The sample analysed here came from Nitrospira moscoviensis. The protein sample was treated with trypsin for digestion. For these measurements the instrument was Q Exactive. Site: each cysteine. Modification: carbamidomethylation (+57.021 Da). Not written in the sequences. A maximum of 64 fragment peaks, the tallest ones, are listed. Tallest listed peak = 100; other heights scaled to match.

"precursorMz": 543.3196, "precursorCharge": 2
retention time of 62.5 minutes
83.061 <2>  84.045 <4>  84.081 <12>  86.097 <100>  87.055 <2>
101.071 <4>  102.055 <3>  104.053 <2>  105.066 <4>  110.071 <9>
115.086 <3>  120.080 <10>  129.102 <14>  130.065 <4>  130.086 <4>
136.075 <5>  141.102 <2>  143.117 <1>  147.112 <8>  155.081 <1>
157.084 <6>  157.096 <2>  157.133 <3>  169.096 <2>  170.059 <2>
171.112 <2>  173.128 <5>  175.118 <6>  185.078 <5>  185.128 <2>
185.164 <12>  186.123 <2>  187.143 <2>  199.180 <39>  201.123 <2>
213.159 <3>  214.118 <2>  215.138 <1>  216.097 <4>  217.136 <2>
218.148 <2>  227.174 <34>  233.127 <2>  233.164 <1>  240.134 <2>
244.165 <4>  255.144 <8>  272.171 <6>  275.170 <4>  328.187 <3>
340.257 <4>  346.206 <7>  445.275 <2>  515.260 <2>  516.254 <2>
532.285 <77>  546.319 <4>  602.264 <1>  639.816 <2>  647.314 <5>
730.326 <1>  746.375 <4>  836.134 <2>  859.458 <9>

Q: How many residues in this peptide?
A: Its length is 9 residues.

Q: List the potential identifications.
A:
* LLLVDPYPR [almost certain, 99%]

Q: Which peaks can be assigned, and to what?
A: y1 +R at 175.118 | y2 +P at 272.171 | y4 +PY at 532.285 | y5 +D at 647.314 | y6 +V at 746.375 | y7 +L at 859.458 | b2 +LL at 227.174 | b3 +L at 340.257 | y2-NH3 at 255.144 | y4-NH3 at 515.260 | a2 at 199.180 | internal LV-CO at 185.164 | internal LV at 213.159 | internal LVD at 328.187 | immonium L/I at 86.097 | immonium Y at 136.075

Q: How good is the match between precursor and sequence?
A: The theoretical value, m/z 543.3213, yields a relative error of -3.2 ppm.

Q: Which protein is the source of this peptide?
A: Radical SAM (Modular protein) (NITMOv2_0404, A0A0K2G7C9), residues 23 to 31.